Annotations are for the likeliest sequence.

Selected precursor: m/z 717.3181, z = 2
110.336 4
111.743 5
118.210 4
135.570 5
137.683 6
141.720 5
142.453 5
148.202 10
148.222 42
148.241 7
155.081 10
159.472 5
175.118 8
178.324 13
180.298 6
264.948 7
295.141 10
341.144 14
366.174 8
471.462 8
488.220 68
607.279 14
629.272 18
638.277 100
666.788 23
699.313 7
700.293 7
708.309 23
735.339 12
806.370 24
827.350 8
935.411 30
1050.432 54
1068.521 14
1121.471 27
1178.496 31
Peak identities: [(175.12, "y1 +R"), (607.28, "y4 +TW(ox)E"), (735.34, "y5 +Q"), (806.37, "y6 +A"), (935.41, "y7 +E"), (1050.43, "y8 +D"), (1121.47, "y9 +A"), (1178.50, "y10 +G"), (638.28, "y11^2 +P"), (666.79, "y12^2 +G"), (827.35, "b9"), (488.22, "y3-18"), (629.27, "y11-18^2"), (295.14, "b4-18"), (366.17, "b5-18"), (708.31, "p-18^2"), (155.08, "int GP"), (341.14, "int PGAD")]
Hits: {"TGPGADEAQTW(ox)ER": "70%"}
Neutral mass: 1432.622 Da

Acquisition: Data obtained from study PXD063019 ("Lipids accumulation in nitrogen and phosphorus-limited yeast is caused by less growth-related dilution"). Organisms in this study: Yarrowia lipolytica and Rhodotorula toruloides. Sample conditions: strain: IFO0880; material: cells; method: label-free data-dependent acquisition, Orbitrap Fusion Lumos. The protease used was trypsin. Ions fragmented via HCD.